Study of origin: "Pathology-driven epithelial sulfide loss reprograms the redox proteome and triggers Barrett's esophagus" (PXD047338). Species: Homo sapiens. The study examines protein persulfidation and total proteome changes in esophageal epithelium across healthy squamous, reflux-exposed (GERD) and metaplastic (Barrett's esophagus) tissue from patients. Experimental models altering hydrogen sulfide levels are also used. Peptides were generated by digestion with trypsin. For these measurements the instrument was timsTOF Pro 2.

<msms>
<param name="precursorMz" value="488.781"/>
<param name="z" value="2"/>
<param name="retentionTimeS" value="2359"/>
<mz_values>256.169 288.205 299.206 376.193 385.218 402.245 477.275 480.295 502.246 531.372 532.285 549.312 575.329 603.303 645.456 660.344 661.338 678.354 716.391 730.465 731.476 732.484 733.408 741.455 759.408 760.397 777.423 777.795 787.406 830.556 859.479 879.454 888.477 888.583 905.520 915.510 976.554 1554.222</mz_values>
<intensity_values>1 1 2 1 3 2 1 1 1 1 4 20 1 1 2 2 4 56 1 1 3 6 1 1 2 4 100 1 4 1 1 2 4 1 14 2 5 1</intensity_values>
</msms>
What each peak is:
* 288.21 = y2 +IR
* 402.25 = y3 +N
* 549.31 = y4 +F
* 678.35 = y5 +E
* 777.42 = y6 +V
* 905.52 = y7 +K
* 299.21 = b3 +AKV
* 385.22 = y3-NH3
* 532.29 = y4-NH3
* 660.34 = y5-H2O
* 661.34 = y5-NH3
* 759.41 = y6-H2O
* 760.40 = y6-NH3
* 976.55 = parent
Candidate: AKVEFNIR
Certainty: 0.99
Not ruled out: n/a
Calculated mass: 975.5502 Da | Backbone bonds with an ion: 6 of 7 | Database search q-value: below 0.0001 | From protein: SERPINE1 mRNA-binding protein 1 (SERBP1, Q8NC51) | Position in protein: 302-309 | Taxon: Homo sapiens | Neutral mass: 975.547 Da